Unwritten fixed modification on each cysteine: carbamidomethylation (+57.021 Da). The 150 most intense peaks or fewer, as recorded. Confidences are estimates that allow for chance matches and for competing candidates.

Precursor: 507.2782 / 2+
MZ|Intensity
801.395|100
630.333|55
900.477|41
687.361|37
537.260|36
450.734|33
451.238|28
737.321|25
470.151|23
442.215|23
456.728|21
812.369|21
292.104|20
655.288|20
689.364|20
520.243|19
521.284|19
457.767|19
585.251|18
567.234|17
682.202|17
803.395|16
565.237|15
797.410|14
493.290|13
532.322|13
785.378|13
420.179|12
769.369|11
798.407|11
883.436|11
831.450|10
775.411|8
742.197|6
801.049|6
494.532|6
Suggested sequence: IVNGHQFAK
Est. probability: 99%
Competing matches: none close
Mods: none
Elemental formula: C46H72N14O12
Calculated mass: 1012.5454 Da
Mass error: -3.5 ppm
Matched intensity: 43%
Backbone bonds with an ion: 5 of 8
Neutral mass: 1012.542 Da
Residues the ladder does not order: Q6-K9
Assigned peaks:
m/z 450.734: y8(2+)
m/z 451.238: y8(2+) 13C
m/z 493.290: a5
m/z 521.284: b5
m/z 630.333: y5
m/z 687.361: y6
m/z 801.395: y7
m/z 883.436: y8-NH3
m/z 900.477: y8

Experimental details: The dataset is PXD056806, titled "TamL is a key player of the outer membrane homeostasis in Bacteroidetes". Organism: Flavobacterium johnsoniae. Conditions of this sample: medium: CYE medium. Cleavage enzyme: trypsin. Mass spectrometer used: timsTOF Pro.